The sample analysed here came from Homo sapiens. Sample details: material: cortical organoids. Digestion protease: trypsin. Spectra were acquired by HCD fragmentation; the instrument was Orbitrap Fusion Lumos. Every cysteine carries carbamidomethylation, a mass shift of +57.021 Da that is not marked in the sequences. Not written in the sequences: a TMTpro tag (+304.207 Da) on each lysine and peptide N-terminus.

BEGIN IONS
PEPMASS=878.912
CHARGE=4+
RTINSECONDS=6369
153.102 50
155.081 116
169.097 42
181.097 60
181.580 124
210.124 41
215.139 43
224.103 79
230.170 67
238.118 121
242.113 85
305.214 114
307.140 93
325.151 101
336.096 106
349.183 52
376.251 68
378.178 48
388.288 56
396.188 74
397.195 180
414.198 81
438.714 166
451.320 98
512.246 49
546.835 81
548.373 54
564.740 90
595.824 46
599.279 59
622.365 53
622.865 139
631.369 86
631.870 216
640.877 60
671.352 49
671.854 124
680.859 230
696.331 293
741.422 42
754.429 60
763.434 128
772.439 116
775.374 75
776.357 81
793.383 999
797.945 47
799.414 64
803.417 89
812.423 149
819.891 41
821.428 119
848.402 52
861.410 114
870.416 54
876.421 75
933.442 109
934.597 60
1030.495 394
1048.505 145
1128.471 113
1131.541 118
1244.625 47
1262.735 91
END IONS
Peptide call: AGKS[Phospho]GTST[Phospho]PTTPGSTAITPGT[Phospho]PPSYSSR - 75%; or AGKS[Phospho]GTS[Phospho]TPTTPGSTAITPGT[Phospho]PPSYSSR - 20%
The site of the modification is ambiguous.
Source protein: Microtubule-associated protein 2 (MAP2, P11137) | Observed mass: 3511.619 Da
Fragment assignments for the leading candidate: 349.183: y3 | 512.246: y4 | 599.279: y5 | 696.331: y6 | 793.383: y7 | 397.195: y7++ | 1128.471: y10 | 564.740: y10++ | 376.251: b1 | 595.824: b6++ | 775.374: y7-H2O | 776.357: y7-NH3 | 876.421: y8-H3PO4 | 438.714: y8-H3PO4++ | 933.442: y9-H3PO4 | 1030.495: y10-H3PO4 | 1131.541: y11-H3PO4 | 1244.625: y12-H3PO4 | 934.597: b4-H3PO4 | 546.835: b6-H3PO4++ | 680.859: b8-H3PO4++ | 819.891: b10-H2O++ | 870.416: b11-H2O++ | 155.081: PG internal | 215.139: IT internal | 224.103: PGS-H2O internal | 242.113: PGS internal | 336.096: PGT[Phospho] internal | 414.198: PGSTA internal | 305.214: whole tag